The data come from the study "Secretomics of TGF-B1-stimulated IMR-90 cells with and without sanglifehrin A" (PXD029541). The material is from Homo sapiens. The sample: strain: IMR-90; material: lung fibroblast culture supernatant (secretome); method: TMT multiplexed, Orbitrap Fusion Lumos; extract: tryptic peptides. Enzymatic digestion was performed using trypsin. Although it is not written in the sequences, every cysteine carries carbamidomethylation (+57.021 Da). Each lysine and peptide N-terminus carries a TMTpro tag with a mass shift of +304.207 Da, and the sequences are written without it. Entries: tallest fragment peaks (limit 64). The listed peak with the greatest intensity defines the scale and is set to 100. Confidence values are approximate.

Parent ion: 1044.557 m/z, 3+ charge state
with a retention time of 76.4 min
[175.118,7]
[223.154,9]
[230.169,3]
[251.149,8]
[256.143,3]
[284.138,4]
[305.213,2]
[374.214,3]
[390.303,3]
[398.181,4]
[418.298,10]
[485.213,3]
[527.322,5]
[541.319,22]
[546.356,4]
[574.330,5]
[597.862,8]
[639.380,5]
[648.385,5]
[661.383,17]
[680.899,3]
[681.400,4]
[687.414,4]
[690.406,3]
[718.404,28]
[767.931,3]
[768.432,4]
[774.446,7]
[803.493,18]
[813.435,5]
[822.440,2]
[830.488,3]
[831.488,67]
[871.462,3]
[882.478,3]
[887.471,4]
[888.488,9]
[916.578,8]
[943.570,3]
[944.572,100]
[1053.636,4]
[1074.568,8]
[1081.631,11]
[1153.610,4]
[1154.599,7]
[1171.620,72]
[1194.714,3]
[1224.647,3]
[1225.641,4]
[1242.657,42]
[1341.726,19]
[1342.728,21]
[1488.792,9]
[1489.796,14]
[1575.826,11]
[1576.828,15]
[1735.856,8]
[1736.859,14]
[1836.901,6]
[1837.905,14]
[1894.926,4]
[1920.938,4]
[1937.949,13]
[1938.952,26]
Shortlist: {"LQDGLLHITTCSFVAPWNSLSLAQR": "very high, 99%"}
Chemical formula: C134[13C]7H224N36[15N]2O40S; Calculated monoisotopic mass: 3130.6558 Da; Backbone bonds with an ion: 22 of 24; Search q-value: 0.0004; Source protein: Metalloproteinase inhibitor 1 (TIMP1, P01033); Protein positions: 112-136; Organism: Homo sapiens; Order not fixed by the main ion series: S21-L22, A23-Q24
Labelled peaks:
175.12,y1 +R
374.21,y3 +AQ
574.33,y5 +SL
687.41,y6 +L
774.45,y7 +S
888.49,y8 +N
1074.57,y9 +W
1171.62,y10 +P
1242.66,y11 +A
1341.73,y12 +V
1488.79,y13 +F
1575.83,y14 +S
1735.86,y15 +C
1836.90,y16 +T
1937.95,y17 +T
418.30,b1 +L
546.36,b2 +Q
661.38,b3 +D
718.40,b4 +G
831.49,b5 +L
944.57,b6 +L
1081.63,b7 +H
541.32,b7(2+)
1194.71,b8 +I
597.86,b8(2+)
648.39,b9(2+) +T
822.44,b12(2+) +TCS
871.46,y8-17
1153.61,y10-18
1154.60,y10-17
1224.65,y11-18
1225.64,y11-17
1920.94,y17-17
639.38,b9-18(2+)
813.44,b12-18(2+)
390.30,a1
690.41,a4
803.49,a5
916.58,a6
1053.64,a7
223.15,int. LH-28
251.15,int. LH
256.14,int. PW-28
284.14,int. PW
398.18,int. PWN
485.21,int. PWNS
305.21,tag ion
1342.73,y12+i
1489.80,y13+i
1576.83,y14+i
1736.86,y15+i
1837.91,y16+i
1938.95,y17+i